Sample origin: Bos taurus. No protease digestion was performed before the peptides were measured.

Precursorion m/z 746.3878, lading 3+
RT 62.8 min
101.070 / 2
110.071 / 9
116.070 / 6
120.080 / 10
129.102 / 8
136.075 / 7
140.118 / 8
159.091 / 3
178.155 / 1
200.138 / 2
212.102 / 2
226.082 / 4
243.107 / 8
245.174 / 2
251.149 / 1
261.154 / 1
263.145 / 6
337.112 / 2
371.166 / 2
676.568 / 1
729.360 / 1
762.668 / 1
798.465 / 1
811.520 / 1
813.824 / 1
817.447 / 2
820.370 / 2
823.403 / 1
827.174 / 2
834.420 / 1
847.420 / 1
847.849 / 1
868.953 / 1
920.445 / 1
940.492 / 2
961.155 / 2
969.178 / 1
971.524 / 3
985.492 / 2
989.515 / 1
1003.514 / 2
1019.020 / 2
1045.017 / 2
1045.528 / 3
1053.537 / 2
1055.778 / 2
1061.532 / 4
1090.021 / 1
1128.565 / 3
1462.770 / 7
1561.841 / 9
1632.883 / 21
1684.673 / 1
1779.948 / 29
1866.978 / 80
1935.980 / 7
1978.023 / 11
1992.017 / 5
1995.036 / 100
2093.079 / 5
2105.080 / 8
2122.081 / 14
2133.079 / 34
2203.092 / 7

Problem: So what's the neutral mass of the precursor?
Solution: First m/z − 1.00728, then × 3: 2236.142 Da.

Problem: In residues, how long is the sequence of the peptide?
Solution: Length: 19 residues.

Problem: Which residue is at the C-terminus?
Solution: Proline [P].

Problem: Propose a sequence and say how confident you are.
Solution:
1. NQQSFAVARTYTLVREAWP (high)

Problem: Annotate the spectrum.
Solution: y1 at 116.070, y8 at 971.524, y12 at 1462.770, y13 at 1561.841, y14 at 1632.883, y15 at 1779.948, y16 at 1866.978, y17 at 1995.036, b2 at 243.107, b3 at 371.166, b17 at 1935.980, b18 at 2122.081, b18²⁺ at 1061.532, y17-NH3 at 1978.023, y17-NH3²⁺ at 989.515, y18-NH3²⁺ at 1053.537, b2-NH3 at 226.082, Q immonium at 101.070, F immonium at 120.080, Y immonium at 136.075, W immonium at 159.091

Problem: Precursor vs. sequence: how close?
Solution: The deviation from the calculated m/z of 746.3869 is +1.2 ppm.

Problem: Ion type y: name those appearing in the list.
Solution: y1, y8, y12, y13, y14, y15, y16 and y17.

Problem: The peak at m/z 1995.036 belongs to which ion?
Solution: It is y17 at m/z 1995.036: the last 17 residues (QSFAVARTYTLVREAWP), charge 1+.